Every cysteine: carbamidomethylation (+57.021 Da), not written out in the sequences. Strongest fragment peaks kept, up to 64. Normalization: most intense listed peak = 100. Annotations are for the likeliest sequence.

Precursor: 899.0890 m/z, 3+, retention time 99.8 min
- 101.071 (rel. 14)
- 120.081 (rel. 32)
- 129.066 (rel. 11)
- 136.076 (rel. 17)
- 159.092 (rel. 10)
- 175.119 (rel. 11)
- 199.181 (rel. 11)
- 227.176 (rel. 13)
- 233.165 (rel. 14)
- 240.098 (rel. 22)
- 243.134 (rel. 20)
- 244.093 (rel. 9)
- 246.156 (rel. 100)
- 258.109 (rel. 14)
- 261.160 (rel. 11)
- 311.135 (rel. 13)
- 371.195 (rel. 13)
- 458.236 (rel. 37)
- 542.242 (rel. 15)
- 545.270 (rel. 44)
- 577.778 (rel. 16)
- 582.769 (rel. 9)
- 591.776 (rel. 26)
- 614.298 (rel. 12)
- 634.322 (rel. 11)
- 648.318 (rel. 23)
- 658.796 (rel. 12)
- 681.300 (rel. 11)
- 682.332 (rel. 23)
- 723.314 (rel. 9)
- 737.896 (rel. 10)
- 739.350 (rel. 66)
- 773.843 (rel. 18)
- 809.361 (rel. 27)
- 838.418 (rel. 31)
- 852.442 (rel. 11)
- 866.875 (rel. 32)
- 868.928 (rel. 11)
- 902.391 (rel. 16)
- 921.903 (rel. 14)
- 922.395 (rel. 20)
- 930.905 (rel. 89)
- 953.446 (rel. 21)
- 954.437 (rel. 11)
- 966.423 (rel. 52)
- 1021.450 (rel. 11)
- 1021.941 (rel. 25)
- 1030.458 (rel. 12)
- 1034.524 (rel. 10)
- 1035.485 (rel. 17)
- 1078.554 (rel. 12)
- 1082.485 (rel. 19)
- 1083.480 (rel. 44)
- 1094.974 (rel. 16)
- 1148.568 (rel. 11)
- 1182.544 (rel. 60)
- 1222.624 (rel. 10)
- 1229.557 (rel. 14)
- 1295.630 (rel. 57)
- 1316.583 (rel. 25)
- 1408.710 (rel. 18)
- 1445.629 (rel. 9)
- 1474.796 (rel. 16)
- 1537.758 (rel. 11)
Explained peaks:
mz,ion
1034.524,y9
1083.480,b10
542.242,b10²⁺
101.071,immonium Q
136.076,immonium Y
Peptide matches: {"TATNGHCIDIYACALDQTGLLEMK": "60%", "none of these": "40%"}
Looks chimeric with: FLSEHPGGEEVLLEQAGADATESFEDVGHSPDAR [z=4] - y1 175.119, y2 246.156, b2 261.160, y4 458.236, y5 545.270, y6 682.332, y7 739.350, y8 838.418, y9 953.446, b9 954.437, y10 1082.485, b11 1182.544, y11 1229.557, b12 1295.630, y12 1316.583, b13 1408.710, y13 1445.629, b14 1537.758

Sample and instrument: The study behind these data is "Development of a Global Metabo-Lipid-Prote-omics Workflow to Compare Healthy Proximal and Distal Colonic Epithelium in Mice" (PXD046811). Organism: Mus musculus. Conditions of this sample: genotype: wild type; health: healthy. Cleaved with trypsin. The instrument was Q Exactive HF-X, and the fragmentation method was HCD.